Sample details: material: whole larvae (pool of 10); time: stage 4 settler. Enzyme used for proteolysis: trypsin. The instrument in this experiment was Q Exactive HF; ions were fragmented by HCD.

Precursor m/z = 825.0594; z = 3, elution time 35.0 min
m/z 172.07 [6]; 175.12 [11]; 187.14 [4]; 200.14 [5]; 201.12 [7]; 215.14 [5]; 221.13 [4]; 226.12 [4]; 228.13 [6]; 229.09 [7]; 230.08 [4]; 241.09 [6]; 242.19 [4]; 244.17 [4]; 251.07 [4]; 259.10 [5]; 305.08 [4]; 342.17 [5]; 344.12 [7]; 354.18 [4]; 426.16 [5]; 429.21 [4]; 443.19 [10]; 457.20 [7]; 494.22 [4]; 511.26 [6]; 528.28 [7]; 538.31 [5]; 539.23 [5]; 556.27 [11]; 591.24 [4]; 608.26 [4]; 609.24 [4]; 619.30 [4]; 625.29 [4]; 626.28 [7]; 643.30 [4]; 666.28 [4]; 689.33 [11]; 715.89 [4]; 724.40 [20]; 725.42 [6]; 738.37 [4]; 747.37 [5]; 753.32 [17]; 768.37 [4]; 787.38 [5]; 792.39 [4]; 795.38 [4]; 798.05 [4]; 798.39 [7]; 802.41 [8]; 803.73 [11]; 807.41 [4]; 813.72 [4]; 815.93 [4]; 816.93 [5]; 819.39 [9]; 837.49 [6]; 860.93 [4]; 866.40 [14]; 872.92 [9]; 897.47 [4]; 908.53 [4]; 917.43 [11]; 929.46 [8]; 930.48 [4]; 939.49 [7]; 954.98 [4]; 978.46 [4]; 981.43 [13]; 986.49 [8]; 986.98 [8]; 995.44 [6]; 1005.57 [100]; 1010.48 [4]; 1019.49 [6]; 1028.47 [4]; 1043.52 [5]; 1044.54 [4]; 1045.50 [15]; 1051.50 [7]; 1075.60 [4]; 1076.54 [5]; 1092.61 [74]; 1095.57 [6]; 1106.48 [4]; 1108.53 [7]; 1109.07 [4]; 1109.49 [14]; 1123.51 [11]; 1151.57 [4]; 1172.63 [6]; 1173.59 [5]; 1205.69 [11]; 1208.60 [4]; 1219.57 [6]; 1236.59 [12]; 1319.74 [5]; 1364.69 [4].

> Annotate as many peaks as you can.
175.12,y1 +R
981.43,y8
1109.49,y9 +Q
619.30,y10++ +K
929.46,y15++
986.98,y16++ +D
1051.50,y17++ +E
172.07,b2 +NG
259.10,b3 +S
753.32,b7
866.40,b8 +I
995.44,b9 +E
1123.51,b10 +Q
1236.59,b11 +L
1364.69,b12 +K
860.93,b15++ +QDL
802.41,y7-CH4SO
917.43,y8-CH4SO
1045.50,y9-CH4SO
1173.59,y10-CH4SO
954.98,y16-CH4SO++
978.46,y16-NH3++
1019.49,y17-CH4SO++
241.09,b3-H2O
354.18,b4-H2O
1106.48,b10-NH3
1219.57,b11-NH3
795.38,b14-H2O++
803.73,p-CH4SO+++
819.39,p-NH3+++

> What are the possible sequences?
- NGSLEDHIEQLKQDLSQSEM(ox)R: very high

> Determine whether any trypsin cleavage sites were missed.
Total missed: 1 (after K12).

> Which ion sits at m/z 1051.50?
Peak at m/z 1051.50, assigned y17++: the last 17 residues (EDHIEQLKQDLSQSEMR), charge 2+.

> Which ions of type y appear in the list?
y1, y8, y9, y10, y15, y16 and y17.